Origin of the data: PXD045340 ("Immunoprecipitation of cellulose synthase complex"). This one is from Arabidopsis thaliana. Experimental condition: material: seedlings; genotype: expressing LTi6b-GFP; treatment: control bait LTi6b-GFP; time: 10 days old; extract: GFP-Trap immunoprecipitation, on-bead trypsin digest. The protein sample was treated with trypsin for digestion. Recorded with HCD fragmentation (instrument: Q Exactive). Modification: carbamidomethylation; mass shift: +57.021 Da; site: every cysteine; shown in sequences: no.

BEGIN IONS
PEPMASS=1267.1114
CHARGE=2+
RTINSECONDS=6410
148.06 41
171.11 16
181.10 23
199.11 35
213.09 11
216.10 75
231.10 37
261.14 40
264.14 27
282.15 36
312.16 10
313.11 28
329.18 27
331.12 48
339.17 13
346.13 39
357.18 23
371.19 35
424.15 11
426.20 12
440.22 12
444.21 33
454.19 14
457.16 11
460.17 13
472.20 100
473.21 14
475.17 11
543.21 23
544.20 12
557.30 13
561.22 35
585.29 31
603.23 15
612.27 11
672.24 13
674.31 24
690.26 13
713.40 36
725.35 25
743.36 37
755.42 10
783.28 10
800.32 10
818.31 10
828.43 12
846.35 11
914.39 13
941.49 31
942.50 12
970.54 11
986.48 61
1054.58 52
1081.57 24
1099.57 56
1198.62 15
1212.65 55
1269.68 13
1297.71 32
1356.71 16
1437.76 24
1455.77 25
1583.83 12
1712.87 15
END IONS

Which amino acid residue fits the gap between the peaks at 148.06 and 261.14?
Gap: 113.08 | Match: leucine or isoleucine (L/I) | Residue mass: 113.08

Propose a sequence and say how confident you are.
ASPTTGDIKDILGSVGAETEDSQIE
ID confidence: very strong, 99%

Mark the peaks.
{"y(1)+": 148.06, "y(2)+": 261.14, "b(4)+": 357.18, "b(8)+": 743.36, "b(10)+": 986.48, "b(11)+": 1099.57, "b(12)+": 1212.65, "b(13)+": 1269.68, "b(14)+": 1356.71, "b(15)+": 1455.77, "b(17)+": 1583.83, "b(18)+": 1712.87, "y(3)-H2O+": 371.19, "b(4)-H2O+": 339.17, "b(5)-H2O+": 440.22, "b(7)-H2O+": 612.27, "b(8)-H2O+": 725.35, "b(11)-H2O+": 1081.57, "b(15)-H2O+": 1437.76, "a(4)+": 329.18, "int. DSQ-H2O": 313.11, "int. DSQ": 331.12, "int. TED": 346.13, "int. DSQI": 444.21, "int. EDSQ": 460.17, "int. PTTGD": 472.20, "int. ETED": 475.17, "int. PTTGDI": 585.29}

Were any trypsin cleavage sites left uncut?
1, located after K9.

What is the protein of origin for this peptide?
Large ribosomal subunit protein P2z (RPP2A, P51407), residues 16 to 40 (not unique: other genes encoding it, 1).